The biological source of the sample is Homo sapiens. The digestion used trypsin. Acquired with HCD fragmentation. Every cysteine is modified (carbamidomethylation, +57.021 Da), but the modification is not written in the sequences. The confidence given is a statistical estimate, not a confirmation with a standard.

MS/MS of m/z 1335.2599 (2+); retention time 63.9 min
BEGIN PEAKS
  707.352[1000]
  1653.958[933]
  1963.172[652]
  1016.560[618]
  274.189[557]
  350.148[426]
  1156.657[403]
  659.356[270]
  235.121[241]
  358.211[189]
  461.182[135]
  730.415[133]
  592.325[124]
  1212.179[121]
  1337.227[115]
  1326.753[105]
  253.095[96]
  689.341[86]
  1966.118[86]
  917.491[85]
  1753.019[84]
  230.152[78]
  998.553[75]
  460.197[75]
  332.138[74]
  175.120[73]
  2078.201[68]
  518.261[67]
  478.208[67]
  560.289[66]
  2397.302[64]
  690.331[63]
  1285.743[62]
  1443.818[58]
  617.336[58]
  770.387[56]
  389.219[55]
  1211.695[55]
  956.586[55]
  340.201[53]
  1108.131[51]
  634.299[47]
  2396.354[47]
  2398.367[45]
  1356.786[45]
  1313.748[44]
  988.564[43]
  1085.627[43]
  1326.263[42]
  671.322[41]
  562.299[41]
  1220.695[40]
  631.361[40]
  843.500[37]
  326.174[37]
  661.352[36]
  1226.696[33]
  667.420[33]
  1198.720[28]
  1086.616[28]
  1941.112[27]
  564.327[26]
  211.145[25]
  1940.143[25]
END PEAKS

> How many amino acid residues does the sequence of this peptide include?
24 residues long.

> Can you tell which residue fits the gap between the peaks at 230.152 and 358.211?
Between the peaks lies a gap of 128.059, matching glutamine (Q), for which the residue mass is 128.059.

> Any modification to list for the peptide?
No, none to report.

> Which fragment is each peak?
* 175.120 = y1
* 211.145 = internal-PL
* 230.152 = b2
* 235.121 = internal-PH
* 253.095 = internal-HD
* 274.189 = y2
* 326.174 = internal-DPL
* 340.201 = b3-H2O
* 350.148 = internal-PHD
* 358.211 = b3
* 389.219 = y3
* 478.208 = internal-QPHD
* 518.261 = y4
* 560.289 = internal-PHDPL
* 564.327 = a5
* 592.325 = b5
* 617.336 = y5
* 659.356 = internal-PHDPLV
* 689.341 = b6-H2O
* 690.331 = b6-NH3
* 707.352 = b6
* 730.415 = y6
* 843.500 = y7
* 917.491 = b8
* 956.586 = y8
* 988.564 = a9
* 998.553 = b9-H2O
* 1016.560 = b9
* 1085.627 = y9
* 1108.131 = y20++
* 1156.657 = y21++
* 1198.720 = y10
* 1212.179 = y22-NH3++
* 1220.695 = y22++
* 1226.696 = b11
* 1285.743 = y11
* 1326.263 = parent-H2O++
* 1326.753 = parent-NH3++
* 1356.786 = y12
* 1443.818 = y13
* 1653.958 = y15
* 1753.019 = y16
* 1963.172 = y18
* 2078.201 = y19

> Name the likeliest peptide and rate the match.
TKQPHDPLVPLSASIELILVEDVR (confidence 99%)

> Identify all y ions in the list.
y1, y2, y3, y4, y5, y6, y7, y8, y9, y10, y11, y12, y13, y15, y16, y18, y19, y20, y21 and y22.

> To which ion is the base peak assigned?
The signal at m/z 707.352 is annotated b6: the first 6 residues (TKQPHD), charge 1+.

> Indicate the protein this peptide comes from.
Nuclear pore membrane glycoprotein 210 (NUP210, Q8TEM1), residues 873 to 896.

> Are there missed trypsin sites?
Cleavage was missed after K2, for a total of 1.